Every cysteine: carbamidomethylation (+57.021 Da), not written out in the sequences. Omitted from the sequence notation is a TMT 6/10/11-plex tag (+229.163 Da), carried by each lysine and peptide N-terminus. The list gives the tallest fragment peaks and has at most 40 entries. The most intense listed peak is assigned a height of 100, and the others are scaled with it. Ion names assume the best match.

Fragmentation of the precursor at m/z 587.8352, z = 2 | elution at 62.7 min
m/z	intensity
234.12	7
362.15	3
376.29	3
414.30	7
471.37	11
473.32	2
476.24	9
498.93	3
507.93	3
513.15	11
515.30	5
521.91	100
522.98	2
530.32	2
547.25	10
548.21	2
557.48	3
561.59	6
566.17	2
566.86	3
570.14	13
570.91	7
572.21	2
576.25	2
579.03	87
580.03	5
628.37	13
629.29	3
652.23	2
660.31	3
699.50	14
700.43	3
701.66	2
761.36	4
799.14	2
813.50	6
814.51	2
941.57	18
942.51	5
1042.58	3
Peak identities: 234.12 -> y(2)+, 362.15 -> y(3)+, 476.24 -> y(4)+, 547.25 -> y(5)+, 660.31 -> y(6)+, 761.36 -> y(7)+, 414.30 -> b(2)+, 515.30 -> b(3)+, 628.37 -> b(4)+, 699.50 -> b(5)+, 813.50 -> b(6)+, 941.57 -> b(7)+, 1042.58 -> b(8)+, 579.03 -> p-H2O++, 548.21 -> y(5)+ isotope, 629.29 -> b(4)+ isotope, 700.43 -> b(5)+ isotope, 814.51 -> b(6)+ isotope, 942.51 -> b(7)+ isotope
Likeliest peptide: AITIANQTN
Confidence: 99%
Modified residues: only the fixed ones
Calculated mass: 1173.6556 Da
Precursor error: +0.2 ppm
Explained intensity: 52%
Backbone bonds with an ion: 7 of 8
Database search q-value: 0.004
Source protein: Dihydropyrimidinase-related protein 2 (DPYSL2, Q16555)
Residues: 239-247
Species: Homo sapiens
Measured neutral mass: 1173.656 Da

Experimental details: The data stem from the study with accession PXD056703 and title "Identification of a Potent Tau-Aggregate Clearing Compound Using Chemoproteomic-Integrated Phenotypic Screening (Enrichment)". Taxonomy: Homo sapiens. Recorded for this sample: strain: SH-SY5Y; material: cell lysate; extract: streptavidin enrichment of probe-labelled proteins. The proteins underwent trypsin digestion. The spectra come from Orbitrap Fusion Lumos, and fragmentation was by CID. Fragment m/z values are accurate only to about 0.5.